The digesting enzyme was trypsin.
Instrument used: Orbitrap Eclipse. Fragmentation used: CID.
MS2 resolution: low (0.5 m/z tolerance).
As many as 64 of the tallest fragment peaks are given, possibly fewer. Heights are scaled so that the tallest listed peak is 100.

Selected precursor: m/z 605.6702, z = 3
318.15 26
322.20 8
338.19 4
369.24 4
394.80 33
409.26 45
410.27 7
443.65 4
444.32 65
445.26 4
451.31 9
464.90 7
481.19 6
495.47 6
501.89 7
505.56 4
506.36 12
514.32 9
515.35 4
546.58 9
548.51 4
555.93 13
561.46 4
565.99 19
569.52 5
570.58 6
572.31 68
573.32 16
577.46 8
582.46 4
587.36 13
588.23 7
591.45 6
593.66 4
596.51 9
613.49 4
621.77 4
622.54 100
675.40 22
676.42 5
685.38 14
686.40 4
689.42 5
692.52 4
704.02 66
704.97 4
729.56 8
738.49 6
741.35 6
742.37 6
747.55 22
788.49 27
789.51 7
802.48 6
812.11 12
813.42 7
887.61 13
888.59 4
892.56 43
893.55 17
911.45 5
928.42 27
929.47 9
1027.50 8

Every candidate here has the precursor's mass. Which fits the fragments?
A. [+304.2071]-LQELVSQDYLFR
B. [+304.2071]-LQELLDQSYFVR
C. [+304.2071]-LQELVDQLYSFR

C fits best. Matching b and y ions: 10 for A, 6 for B and 14 for C.

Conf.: 99%
Explained peaks: 322.20 y2; 394.80 b4++; 409.26 y3; 410.27 y3 isotope; 444.32 b5++; 464.90 y7++; 501.89 b6++; 514.32 y8++; 565.99 b7++; 572.31 y4; 573.32 y4 isotope; 622.54 b8++; 675.40 b3; 676.42 b3 isotope; 685.38 y5; 686.40 y5 isotope; 704.02 b9++; 747.55 b10++; 788.49 b4; 789.51 b4 isotope; 812.11 b11-H2O++; 813.42 y6; 887.61 b5; 888.59 b5 isotope; 911.45 y7-NH3; 928.42 y7; 929.47 y7 isotope; 1027.50 y8